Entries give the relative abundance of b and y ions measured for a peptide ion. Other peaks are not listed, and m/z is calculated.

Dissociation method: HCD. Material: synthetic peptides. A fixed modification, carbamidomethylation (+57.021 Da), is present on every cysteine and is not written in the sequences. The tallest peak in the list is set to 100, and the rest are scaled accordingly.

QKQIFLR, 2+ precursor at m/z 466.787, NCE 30
175.12 25 "y1+"
257.16 3 "b2+"
288.20 14 "y2+"
385.22 5 "b3+"
402.76 9 "y6++"
435.27 57 "y3+"
548.36 53 "y4+"
676.41 100 "y5+"
804.51 5 "y6+"

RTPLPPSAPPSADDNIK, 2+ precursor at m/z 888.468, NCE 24
147.11 14 "y1+"
260.20 13 "y2+"
374.24 19 "y3+"
468.29 61 "b4+"
489.27 23 "y4+"
758.87 28 "b15++"
815.42 100 "b16++"
820.47 87 "b8+"
859.42 10 "y8+"
956.47 39 "y9+"
1287.67 21 "b13+"
1308.64 43 "y13+"
1402.70 23 "b14+"
1516.74 21 "b15+"
1629.82 19 "b16+"

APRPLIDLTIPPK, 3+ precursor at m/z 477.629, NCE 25
147.11 4 "y1+"
169.10 1 "b2+"
171.11 1 "y3++"
227.65 1 "y4++"
244.17 9 "y2+"
268.17 3 "b5++"
324.71 2 "b6++"
325.20 3 "b3+"
334.72 3 "y6++"
341.22 100 "y3+"
382.23 24 "b7++"
438.77 7 "b8++"
454.30 21 "y4+"
489.29 11 "b9++"
535.34 52 "b5+"
555.35 30 "y5+"
631.90 2 "y11++"
648.42 19 "b6+"
668.43 14 "y6+"
680.42 6 "y12++"
763.45 46 "b7+"
783.46 27 "y7+"
876.53 10 "b8+"
896.55 1 "y8+"
977.58 8 "b9+"

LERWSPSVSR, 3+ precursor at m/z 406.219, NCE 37
175.12 44 "y1+"
243.13 8 "b2+"
262.15 30 "y2+"
273.16 14 "y5++"
336.68 1 "b5++"
361.22 38 "y3+"
385.20 5 "b6++"
399.24 34 "b3+"
448.25 100 "y4+"
487.76 10 "y8++"
545.30 60 "y5+"
552.28 18 "y9++"
585.31 7 "b4+"
632.34 8 "y6+"
672.35 23 "b5+"
818.42 5 "y7+"

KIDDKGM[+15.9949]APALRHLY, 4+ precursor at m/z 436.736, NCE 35
182.08 100 "y1+"
242.19 4 "b2+"
295.17 26 "y2+"
329.18 3 "b6++"
357.21 13 "b3+"
363.20 3 "y9+++"
402.70 3 "b7++"
424.90 4 "y11+++"
432.22 10 "y3+"
435.25 48 "y7++"
463.24 13 "y12+++"
470.77 19 "y8++"
472.24 12 "b4+"
483.93 22 "b13+++"
501.59 16 "y13+++"
521.62 1 "b14+++"
539.28 13 "y14+++"
572.80 22 "y10++"
588.33 12 "y4+"
600.34 4 "b5+"
636.85 9 "y11++"
656.86 12 "b12++"
657.36 14 "b6+"
694.36 9 "y12++"
701.41 14 "y5+"
725.39 9 "b13++"
751.87 14 "y13++"
772.45 13 "y6+"
869.50 29 "y7+"
940.54 6 "y8+"

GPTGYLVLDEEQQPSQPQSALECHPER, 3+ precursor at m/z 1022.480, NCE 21
155.08 6 "b2+"
175.12 4 "y1+"
256.13 11 "b3+"
313.15 13 "b4+"
349.66 3 "y5++"
401.21 18 "y3+"
470.72 7 "y7++"
476.21 27 "b5+"
538.27 8 "y4+"
549.75 10 "y9++"
589.30 35 "b6+"
662.31 76 "y11++"
688.37 46 "b7+"
698.30 9 "y5+"
726.34 6 "y12++"
769.85 3 "y13++"
801.45 28 "b8+"
818.38 100 "y14++"
827.35 8 "y6+"
882.41 17 "y15++"
916.48 9 "b9+"
940.43 6 "y7+"
946.44 8 "y16++"
1010.96 8 "y17++"
1011.47 27 "y8+"
1045.52 3 "b10+"
1075.48 17 "y18++"
1098.50 6 "y9+"
1133.00 45 "y19++"
1174.56 7 "b11+"
1189.54 61 "y20++"
1226.56 2 "y10+"
1239.07 39 "y21++"
1295.61 30 "y22++"
1302.62 10 "b12+"
1323.61 28 "y11+"
1333.11 6 "b24++"
1377.15 9 "y23++"
1405.66 8 "y24++"
1430.68 26 "b13+"
1451.67 2 "y12+"
1614.76 3 "b15+"
1635.75 4 "y14+"
1742.82 9 "b16+"

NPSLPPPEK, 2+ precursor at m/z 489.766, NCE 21
147.11 2 "y1+"
212.10 14 "b2+"
284.16 7 "y5++"
299.14 5 "b3+"
373.21 3 "y3+"
384.22 2 "y7++"
412.22 9 "b4+"
432.74 31 "y8++"
470.26 11 "y4+"
509.27 1 "b5+"
567.31 100 "y5+"
680.40 12 "y6+"
767.43 14 "y7+"

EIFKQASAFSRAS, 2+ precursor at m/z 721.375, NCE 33
243.13 38 "b2+"
333.19 3 "y3+"
390.20 6 "b3+"
420.22 9 "y4+"
526.78 29 "y10++"
567.29 13 "y5+"
600.31 22 "y11++"
633.34 4 "b11++"
638.33 17 "y6+"
646.36 10 "b5+"
656.85 4 "y12++"
668.85 3 "b12++"
717.39 4 "b6+"
725.36 49 "y7+"
796.39 84 "y8+"
924.45 100 "y9+"
1052.55 24 "y10+"
1199.62 16 "y11+"

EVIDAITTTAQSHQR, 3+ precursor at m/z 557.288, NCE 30
175.12 13 "y1+"
229.12 88 "b2+"
303.18 14 "y2+"
342.20 2 "b3+"
363.69 6 "y6++"
414.21 18 "y7++"
440.24 13 "y3+"
457.23 2 "b4+"
464.73 29 "y8++"
515.26 100 "y9++"
527.27 23 "y4+"
528.27 7 "b5+"
571.80 46 "y10++"
607.32 43 "y11++"
655.33 21 "y5+"
664.83 73 "y12++"
721.37 33 "y13++"
726.36 24 "y6+"
827.41 25 "y7+"
928.46 23 "y8+"
1029.51 36 "y9+"
1142.59 2 "y10+"

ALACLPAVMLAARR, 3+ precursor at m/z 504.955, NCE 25
185.13 15 "b2+"
256.17 3 "b3+"
492.79 22 "y9++"
549.33 16 "y10++"
629.35 35 "y11++"
664.87 100 "y12++"
721.41 1 "y13++"